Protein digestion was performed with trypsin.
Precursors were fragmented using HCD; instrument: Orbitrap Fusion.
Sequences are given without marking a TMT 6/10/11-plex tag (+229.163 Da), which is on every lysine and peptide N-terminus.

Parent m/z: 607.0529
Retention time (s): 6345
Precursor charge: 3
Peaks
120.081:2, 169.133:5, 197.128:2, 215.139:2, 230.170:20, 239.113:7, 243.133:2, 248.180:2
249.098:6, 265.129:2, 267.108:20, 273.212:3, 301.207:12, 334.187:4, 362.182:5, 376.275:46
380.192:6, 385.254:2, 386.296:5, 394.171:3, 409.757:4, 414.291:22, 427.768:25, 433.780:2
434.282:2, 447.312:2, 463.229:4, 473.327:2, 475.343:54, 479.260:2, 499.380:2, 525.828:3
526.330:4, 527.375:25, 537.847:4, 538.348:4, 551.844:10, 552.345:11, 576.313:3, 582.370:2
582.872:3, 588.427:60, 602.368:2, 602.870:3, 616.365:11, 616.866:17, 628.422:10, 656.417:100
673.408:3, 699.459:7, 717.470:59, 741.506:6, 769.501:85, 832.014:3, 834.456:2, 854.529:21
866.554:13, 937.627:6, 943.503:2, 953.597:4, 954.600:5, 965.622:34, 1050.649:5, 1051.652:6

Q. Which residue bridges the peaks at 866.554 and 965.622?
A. The separation is 99.068, consistent with valine (V) at residue mass 99.068.

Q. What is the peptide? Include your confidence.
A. AILELPVHEIVK, near certain, 99%

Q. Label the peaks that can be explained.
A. 376.275 y1; 475.343 y2; 588.427 y3; 717.470 y4; 854.529 y5; 427.768 y5 2+; 953.597 y6; 1050.649 y7; 525.828 y7 2+; 582.370 y8 2+; 301.207 b1; 414.291 b2; 527.375 b3; 656.417 b4; 769.501 b5; 866.554 b6; 965.622 b7; 551.844 b8 2+; 616.365 b9 2+; 699.459 y4-H2O; 273.212 a1; 386.296 a2; 499.380 a3; 628.422 a4; 741.506 a5; 937.627 a7; 169.133 internal PV-CO; 197.128 internal PV; 215.139 internal LE-CO; 239.113 internal HE-CO; 243.133 internal LE; 249.098 internal HE-H2O; 267.108 internal HE; 334.187 internal PVH; 362.182 internal HEI-H2O; 380.192 internal HEI; 463.229 internal PVHE; 479.260 internal VHEI; 576.313 internal PVHEI; 230.170 cleaved tag; 526.330 y7 2+ M+1; 552.345 b8 2+ M+1; 582.872 y8 2+ M+1; 954.600 y6 M+1; 1051.652 y7 M+1

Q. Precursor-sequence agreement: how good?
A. -0.9 ppm, based on a calculated m/z of 607.0534.